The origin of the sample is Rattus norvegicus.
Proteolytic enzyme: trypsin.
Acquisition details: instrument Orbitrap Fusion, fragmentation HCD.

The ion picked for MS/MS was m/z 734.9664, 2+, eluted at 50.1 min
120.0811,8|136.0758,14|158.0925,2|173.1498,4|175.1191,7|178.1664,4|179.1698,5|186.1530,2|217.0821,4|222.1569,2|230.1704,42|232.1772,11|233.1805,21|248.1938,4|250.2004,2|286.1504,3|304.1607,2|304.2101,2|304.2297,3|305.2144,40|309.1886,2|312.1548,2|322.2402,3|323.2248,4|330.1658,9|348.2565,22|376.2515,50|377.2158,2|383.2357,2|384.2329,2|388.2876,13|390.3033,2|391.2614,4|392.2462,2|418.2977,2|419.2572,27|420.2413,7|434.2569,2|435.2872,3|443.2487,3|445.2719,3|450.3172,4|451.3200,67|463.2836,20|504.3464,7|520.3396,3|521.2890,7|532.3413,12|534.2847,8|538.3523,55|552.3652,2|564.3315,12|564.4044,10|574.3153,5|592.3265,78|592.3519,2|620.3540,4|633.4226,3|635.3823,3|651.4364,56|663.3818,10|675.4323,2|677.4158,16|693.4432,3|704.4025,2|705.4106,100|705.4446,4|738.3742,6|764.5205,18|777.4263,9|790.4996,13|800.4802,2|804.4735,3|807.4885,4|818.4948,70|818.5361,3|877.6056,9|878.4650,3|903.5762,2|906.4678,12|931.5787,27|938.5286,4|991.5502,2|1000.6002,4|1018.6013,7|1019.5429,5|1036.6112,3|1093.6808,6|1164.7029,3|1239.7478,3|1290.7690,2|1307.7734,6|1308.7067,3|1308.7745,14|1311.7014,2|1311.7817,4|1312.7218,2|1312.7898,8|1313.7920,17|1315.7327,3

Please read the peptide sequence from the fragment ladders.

The 2+ precursor ion, m/z 734.9664, has neutral mass 1467.918 Da.

We read the y series from the C-terminus, starting from water plus a proton (19.018):
y1 451.3200: +432.3022 = K(+304.21)
y2 564.4044: +113.0844 = L/I
y3 651.4364: +87.0320 = S
y4 764.5205: +113.0841 = L/I
y5 877.6056: +113.0851 = L/I
y7 1093.6808: +216.0752 = a gap consistent with D + T, or E + S
Taking the last y ion from MH+ leaves 375.24 = A with the terminal +304.21

The b ions, taken from the N-terminus, build up from a proton (1.007):
b1 376.2515: +375.2442 = A with the terminal +304.21
b2 463.2836: +87.0321 = S
b3 592.3265: +129.0429 = E
b4 705.4106: +113.0841 = L/I
b5 818.4948: +113.0842 = L/I
b7 1018.6013: +200.1065 = a gap consistent with L/I + S, or T + V
How far from the last b ion to MH+ minus water? 432.31 = K(+304.21)

matched_peptide = (+304.21)-ASEILSLK(+304.21); calculated_mass = 1467.916 Da. The mass differences alone cannot distinguish L from I.

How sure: 99%
Peak identities: 451.32 y1+, 564.40 y2+, 651.44 y3+, 764.52 y4+, 877.61 y5+, 1093.68 y7+, 376.25 b1+, 463.28 b2+, 592.33 b3+, 705.41 b4+, 818.49 b5+, 1018.60 b7+, 633.42 y3-H2O+, 445.27 b2-H2O+, 574.32 b3-H2O+, 800.48 b5-H2O+, 1000.60 b7-H2O+, 348.26 a1+, 435.29 a2+, 564.33 a3+, 677.42 a4+, 790.50 a5+, 217.08 internal SE, 312.15 internal SEI-H2O, 330.17 internal SEI, 443.25 internal SEIL, 305.21 tag ion